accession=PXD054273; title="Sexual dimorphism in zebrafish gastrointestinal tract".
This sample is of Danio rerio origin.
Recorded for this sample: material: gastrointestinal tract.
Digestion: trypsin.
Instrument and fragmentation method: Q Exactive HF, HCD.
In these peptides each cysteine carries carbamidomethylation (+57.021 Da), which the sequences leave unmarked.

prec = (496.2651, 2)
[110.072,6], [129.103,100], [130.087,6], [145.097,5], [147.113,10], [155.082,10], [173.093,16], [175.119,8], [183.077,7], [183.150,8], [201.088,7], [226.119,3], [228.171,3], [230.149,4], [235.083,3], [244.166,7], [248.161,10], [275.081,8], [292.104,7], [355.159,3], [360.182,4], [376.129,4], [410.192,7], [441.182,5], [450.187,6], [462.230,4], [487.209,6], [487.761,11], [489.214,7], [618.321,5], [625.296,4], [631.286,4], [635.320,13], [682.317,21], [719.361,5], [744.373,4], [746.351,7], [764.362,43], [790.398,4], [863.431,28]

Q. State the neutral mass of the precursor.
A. (m/z − 1.00728) × 2 = 990.516 Da.

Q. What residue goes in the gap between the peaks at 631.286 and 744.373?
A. The residue matching the gap of 113.087 is leucine or isoleucine (L/I), residue mass 113.084.

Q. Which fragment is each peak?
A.
mz,ion
147.11,y1 +K
248.16,y2 +T
635.32,y6
764.36,y7 +E
863.43,y8 +V
228.17,b2 +KV
631.29,b6
744.37,b7 +I
129.10,y1-H2O
130.09,y1-NH3
230.15,y2-H2O
746.35,y7-H2O
275.08,internal GGC

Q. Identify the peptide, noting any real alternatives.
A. KVEGGCITK - very high

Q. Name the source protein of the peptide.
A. Tetraspanin (tspan11, A0A8M2BBV7), residues 204 to 212 (shared; other genes: 1).

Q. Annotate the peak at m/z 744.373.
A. The signal at m/z 744.373 is annotated b7: the first 7 residues (KVEGGCI), charge 1+.

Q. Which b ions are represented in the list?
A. b2, b6 and b7.

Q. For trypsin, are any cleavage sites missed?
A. Uncut after K1; total 1.